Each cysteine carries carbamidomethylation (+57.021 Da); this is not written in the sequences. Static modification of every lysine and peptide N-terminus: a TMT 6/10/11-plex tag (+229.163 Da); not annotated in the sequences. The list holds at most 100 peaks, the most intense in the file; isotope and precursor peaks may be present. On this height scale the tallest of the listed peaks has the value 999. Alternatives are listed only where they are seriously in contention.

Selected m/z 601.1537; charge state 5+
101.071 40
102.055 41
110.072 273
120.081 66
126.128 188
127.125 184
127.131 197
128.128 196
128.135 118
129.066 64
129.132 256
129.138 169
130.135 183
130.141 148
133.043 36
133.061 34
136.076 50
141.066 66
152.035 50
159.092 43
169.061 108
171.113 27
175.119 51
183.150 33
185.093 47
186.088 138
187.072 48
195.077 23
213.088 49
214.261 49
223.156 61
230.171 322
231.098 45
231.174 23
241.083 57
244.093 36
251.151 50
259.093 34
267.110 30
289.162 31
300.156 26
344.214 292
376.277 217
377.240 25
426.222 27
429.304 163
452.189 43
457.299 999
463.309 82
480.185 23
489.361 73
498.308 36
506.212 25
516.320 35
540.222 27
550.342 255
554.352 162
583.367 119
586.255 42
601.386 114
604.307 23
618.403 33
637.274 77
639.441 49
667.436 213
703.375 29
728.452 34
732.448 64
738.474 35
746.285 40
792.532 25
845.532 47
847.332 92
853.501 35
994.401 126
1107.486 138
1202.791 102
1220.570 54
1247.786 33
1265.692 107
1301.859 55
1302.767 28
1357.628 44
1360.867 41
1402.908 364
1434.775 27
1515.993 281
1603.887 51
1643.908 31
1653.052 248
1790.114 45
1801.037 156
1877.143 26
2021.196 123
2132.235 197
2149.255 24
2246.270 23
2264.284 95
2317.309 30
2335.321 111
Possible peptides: {"NLPLADQGSSHHITVKINELK": "secure, 99%"}
Modifications: only the fixed ones
Elemental formula: C125[13C]12H228N33[15N]3O38
Calculated monoisotopic mass: 3000.7329 Da
Precursor error: -0.3 ppm
Backbone bonds with an ion: 19 of 20
From protein: Desmoplakin (DSP, P15924)
Protein positions: 690-710
Protein's organism: Homo sapiens
Observed mass: 3000.732 Da
Order taken from the database: G8-S9
Marked peaks: {"376.277": "y1", "489.361": "y2", "618.403": "y3", "732.448": "y4", "845.532": "y5", "1202.791": "y6", "1301.859": "y7", "1402.908": "y8", "1515.993": "y9", "1653.052": "y10", "1790.114": "y11", "1877.143": "y12", "2021.196": "y14", "2149.255": "y15", "2264.284": "y16", "2335.321": "y17", "344.214": "b1", "457.299": "b2", "554.352": "b3", "667.436": "b4", "738.474": "b5", "853.501": "b6", "2132.235": "y15-NH3", "2246.270": "y16-H2O", "2317.309": "y17-H2O", "429.304": "a2", "639.441": "a4", "186.088": "internal QG", "187.072": "internal AD", "223.156": "internal HI-CO", "244.093": "internal DQ", "251.151": "internal HI", "300.156": "internal LAD", "101.071": "immonium Q", "102.055": "immonium E", "110.072": "immonium H", "230.171": "whole tag", "126.128": "tag reporter", "127.125": "tag reporter", "127.131": "tag reporter", "128.128": "tag reporter", "128.135": "tag reporter", "129.132": "tag reporter", "129.138": "tag reporter", "130.135": "tag reporter", "130.141": "tag reporter", "231.174": "whole tag isotope"}

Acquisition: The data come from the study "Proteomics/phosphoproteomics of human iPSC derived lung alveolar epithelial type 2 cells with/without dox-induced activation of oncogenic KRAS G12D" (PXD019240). Sampled organism(s): Homo sapiens. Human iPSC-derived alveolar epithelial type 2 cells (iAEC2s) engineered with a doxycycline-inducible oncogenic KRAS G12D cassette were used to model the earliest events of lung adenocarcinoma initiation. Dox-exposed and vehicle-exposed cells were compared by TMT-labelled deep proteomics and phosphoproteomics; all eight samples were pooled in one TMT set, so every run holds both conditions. Peptides were generated by digestion with trypsin. MS instrument: Q Exactive HF-X. Multiply charged fragments may be listed at their singly charged m/z, since the data were charge-deconvoluted.